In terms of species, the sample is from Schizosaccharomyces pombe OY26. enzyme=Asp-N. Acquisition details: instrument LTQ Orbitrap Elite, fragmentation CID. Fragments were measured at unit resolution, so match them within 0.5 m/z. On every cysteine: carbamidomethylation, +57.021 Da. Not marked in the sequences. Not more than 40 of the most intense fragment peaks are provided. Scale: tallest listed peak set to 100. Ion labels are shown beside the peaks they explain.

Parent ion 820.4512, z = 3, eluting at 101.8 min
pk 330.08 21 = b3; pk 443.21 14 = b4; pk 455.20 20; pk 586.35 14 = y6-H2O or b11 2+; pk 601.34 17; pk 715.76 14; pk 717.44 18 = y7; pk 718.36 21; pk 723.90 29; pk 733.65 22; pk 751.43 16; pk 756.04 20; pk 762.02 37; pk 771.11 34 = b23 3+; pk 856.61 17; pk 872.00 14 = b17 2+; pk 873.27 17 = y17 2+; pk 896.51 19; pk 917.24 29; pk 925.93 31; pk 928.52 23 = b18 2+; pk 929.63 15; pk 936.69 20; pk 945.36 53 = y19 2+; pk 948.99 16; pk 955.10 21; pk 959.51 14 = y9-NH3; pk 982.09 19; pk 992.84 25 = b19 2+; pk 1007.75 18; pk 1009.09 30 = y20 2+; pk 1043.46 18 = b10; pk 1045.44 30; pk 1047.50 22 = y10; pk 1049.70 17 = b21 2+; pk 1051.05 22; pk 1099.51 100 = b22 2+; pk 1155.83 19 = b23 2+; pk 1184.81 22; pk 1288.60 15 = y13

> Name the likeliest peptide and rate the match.
[+42.0106]-SAEIKGSTQVKAGLAQMLKGGVIM
ID confidence: high, 99%

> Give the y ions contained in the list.
y7, y10, y13, y17, y19 and y20.

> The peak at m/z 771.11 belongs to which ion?
The signal at m/z 771.11 is annotated b23 3+: the first 23 residues (SAEIKGSTQVKAGLAQMLKGGVI), charge 3+.

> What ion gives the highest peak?
You are looking at b22 2+ at m/z 1099.51, which corresponds to the first 22 residues (SAEIKGSTQVKAGLAQMLKGGV), charge 2+.